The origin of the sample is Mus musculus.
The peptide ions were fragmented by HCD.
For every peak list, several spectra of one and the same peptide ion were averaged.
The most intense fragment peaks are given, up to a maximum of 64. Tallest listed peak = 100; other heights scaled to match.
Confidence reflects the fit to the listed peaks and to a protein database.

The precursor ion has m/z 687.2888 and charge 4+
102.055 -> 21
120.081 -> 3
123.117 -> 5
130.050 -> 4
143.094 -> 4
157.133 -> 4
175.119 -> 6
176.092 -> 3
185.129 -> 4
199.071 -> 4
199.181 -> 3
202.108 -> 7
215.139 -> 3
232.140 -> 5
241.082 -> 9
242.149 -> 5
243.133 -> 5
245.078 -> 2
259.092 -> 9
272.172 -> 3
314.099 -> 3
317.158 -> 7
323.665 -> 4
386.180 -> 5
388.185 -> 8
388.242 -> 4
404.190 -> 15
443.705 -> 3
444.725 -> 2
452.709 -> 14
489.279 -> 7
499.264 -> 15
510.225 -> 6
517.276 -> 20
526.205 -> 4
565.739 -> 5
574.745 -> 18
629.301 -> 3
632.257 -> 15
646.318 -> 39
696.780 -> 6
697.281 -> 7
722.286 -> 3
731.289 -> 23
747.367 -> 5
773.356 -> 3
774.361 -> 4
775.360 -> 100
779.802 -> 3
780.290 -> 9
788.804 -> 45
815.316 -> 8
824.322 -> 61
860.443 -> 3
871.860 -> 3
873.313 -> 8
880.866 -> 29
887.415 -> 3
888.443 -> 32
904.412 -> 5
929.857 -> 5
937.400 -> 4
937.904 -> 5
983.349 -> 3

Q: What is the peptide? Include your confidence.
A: (+144.10)-GDSIEEILADS(+79.97)EDEDEEEERGR (0.99)

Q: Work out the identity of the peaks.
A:
775.360,b6
824.322,y14-98^2
788.804,y13-98^2
646.318,b5
888.443,b7
880.866,y15-98^2
731.289,y12-98^2
102.055,imm(E)
517.276,b4
574.745,y9^2
632.257,y10^2
499.264,b4-18
404.190,b3
452.709,y7^2
259.092,int. EE
241.082,int. EE-18
873.313,y14^2
388.185,y6^2
317.158,b2
489.279,a4
697.281,y11^2+i
175.119,y1
510.225,y8^2
696.780,y11^2
929.857,y15^2
747.367,a6
565.739,y9-18^2
232.140,y2
386.180,b3-18
243.133,int. IE
937.904,y16-98^2+i
904.412,y7
157.133,int. LA-28
388.242,y3
323.665,y5^2
185.129,int. LA
937.400,y16-98^2
215.139,int. IE-28
443.705,y7-18^2
860.443,a7
629.301,y5-17
245.078,int. ED

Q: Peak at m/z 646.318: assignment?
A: The m/z 646.318 peak is b5, meaning the first 5 residues (GDSIE), charge 1+.